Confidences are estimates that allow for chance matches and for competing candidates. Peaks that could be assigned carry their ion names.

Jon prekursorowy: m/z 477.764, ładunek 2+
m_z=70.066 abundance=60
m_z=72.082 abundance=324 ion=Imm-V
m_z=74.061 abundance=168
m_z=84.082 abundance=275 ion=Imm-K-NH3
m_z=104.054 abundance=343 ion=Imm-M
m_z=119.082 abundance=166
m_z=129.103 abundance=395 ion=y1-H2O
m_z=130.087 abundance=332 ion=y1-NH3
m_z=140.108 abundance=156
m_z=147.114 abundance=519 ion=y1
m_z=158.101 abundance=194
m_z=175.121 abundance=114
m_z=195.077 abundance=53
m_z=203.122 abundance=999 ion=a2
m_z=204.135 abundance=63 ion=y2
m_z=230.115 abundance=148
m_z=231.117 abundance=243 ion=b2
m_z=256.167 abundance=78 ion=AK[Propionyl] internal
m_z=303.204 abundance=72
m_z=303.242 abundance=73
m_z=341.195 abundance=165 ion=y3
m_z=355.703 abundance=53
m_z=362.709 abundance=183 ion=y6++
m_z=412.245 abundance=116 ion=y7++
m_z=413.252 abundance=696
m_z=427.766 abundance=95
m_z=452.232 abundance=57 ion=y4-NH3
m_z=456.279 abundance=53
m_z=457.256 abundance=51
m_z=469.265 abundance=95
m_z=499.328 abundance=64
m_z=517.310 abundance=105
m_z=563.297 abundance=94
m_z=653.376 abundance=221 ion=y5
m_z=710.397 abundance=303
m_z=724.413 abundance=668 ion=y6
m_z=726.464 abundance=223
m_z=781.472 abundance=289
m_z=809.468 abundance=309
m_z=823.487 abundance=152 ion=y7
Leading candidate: MVAK[Propionyl]QHGK, 0.90
Mods: propionylation on K4
Elemental formula: C41H71N13O11S
Intensity explained: 59%
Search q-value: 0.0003
Neutral mass: 953.513 Da

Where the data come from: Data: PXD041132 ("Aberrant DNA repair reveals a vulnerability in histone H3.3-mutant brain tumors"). Sampled organism(s): Homo sapiens. The sample: strain: U2OS; material: cells (histone gel bands from total extract). Proteins were cut into peptides with trypsin. Note that the data were acquired on Q Exactive HF with HCD fragmentation.